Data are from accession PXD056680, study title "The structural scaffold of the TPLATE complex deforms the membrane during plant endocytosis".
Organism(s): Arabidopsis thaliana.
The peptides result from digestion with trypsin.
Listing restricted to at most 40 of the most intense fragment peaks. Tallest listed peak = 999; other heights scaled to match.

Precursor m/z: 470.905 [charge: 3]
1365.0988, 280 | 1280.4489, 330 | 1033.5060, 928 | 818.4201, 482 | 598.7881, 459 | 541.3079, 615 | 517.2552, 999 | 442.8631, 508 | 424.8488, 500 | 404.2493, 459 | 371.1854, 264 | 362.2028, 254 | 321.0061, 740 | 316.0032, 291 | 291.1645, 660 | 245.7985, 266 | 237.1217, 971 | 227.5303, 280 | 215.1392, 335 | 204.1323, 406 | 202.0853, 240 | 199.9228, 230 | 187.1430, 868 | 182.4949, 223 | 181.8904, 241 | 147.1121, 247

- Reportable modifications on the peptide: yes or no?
  Nope.

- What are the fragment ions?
  147.1121  y1
187.1430  a2
204.1323  y2
215.1392  b2
291.1645  y3
404.2493  y4
517.2552  y9^2
541.3079  y5
598.7881  y10^2
818.4201  y7
1033.5060  y9

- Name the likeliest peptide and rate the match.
    LTYSQNYHLSGK: 0.99

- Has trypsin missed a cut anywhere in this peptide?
  No, none.

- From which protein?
  Cleavage and polyadenylation specificity factor subunit 2 (CPSF100, Q9LKF9), residues 129 to 140 (shared; other genes: 3).

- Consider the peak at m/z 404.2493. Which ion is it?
  At m/z 404.2493 the ion is y4, which denotes the last 4 residues (LSGK), charge 1+.

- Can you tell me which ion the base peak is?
  mz=517.2552; ion=y9^2; description=the last 9 residues (SQNYHLSGK), charge 2+